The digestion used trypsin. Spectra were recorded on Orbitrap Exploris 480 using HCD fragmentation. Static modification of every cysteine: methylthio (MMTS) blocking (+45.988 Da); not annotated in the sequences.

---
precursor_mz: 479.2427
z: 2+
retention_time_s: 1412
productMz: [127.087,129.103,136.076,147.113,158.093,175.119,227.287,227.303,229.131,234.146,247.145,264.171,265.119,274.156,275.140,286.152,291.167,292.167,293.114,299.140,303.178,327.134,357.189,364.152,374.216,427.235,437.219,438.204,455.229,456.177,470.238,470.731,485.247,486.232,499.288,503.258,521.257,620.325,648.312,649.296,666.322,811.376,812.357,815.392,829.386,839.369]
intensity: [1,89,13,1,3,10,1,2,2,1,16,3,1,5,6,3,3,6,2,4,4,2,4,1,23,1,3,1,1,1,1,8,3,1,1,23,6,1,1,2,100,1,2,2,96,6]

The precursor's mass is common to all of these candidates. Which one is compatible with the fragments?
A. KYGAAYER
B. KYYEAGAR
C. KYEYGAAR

KYYEAGAR, listed as B. Matching the b and y ions to the spectrum gives 4 for A, 8 for B and 5 for C.

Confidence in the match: confident
Peak labels: imm(Y) (136.076), y1-NH3 (158.093), y1 (175.119), y2-NH3 (229.131), a2 (264.171), int. YE-CO (265.119), b2-H2O (274.156), b2-NH3 (275.140), y3-NH3 (286.152), b2 (292.167), int. YE (293.114), int. YY-CO (299.140), y3 (303.178), int. YY (327.134), y4-NH3 (357.189), int. YEA (364.152), y4 (374.216), a3 (427.235), b3-H2O (437.219), b3-NH3 (438.204), b3 (455.229), int. YYE (456.177), precursor-H2O(2+) (470.238), precursor-NH3(2+) (470.731), y5-H2O (485.247), y5-NH3 (486.232), y5 (503.258), y6-H2O (648.312), y6-NH3 (649.296), y6 (666.322), y7-H2O (811.376), y7-NH3 (812.357), y7 (829.386)